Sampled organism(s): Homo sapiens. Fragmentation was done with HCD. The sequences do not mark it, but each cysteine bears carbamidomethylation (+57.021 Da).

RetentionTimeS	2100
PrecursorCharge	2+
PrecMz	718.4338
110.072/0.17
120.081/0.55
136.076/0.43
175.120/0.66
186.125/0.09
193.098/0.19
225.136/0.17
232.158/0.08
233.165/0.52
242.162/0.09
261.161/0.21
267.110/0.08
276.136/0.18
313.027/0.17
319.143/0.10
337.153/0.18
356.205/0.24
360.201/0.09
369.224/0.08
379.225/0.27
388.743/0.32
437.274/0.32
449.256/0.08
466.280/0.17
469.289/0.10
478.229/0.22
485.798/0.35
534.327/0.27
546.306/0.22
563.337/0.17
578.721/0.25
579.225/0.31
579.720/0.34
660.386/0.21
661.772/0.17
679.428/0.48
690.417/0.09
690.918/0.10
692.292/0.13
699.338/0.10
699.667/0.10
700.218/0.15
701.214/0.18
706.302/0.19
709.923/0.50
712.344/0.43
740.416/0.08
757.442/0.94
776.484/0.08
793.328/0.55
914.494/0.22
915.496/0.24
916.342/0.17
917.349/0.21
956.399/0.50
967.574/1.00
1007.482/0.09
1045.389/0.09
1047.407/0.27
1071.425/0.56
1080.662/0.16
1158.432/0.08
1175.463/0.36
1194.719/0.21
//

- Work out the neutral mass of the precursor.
  Result 1434.853 Da; calc: (m/z − 1.00728) × 2.

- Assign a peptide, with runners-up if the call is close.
  [+42.0106]-SLLLLPPPPPPPR - 0.85

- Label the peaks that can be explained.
  y1 = 175.120 | y3 = 369.224 | y4 = 466.280 | y5 = 563.337 | y6 = 660.386 | y7 = 757.442 | y7++ = 379.225 | y9 = 967.574 | y10 = 1080.662 | b6 = 679.428 | b7 = 776.484 | y4-NH3 = 449.256 | y5-NH3 = 546.306 | y7-NH3 = 740.416 | parent-NH3++ = 709.923

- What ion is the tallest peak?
  You are looking at y9 at m/z 967.574, which corresponds to the last 9 residues (LPPPPPPPR), charge 1+.

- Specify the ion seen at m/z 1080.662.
  That peak, m/z 1080.662, is y10: the last 10 residues (LLPPPPPPPR), charge 1+.

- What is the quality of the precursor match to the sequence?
  The mass error is -4.7 ppm, as the calculated m/z is 718.4372.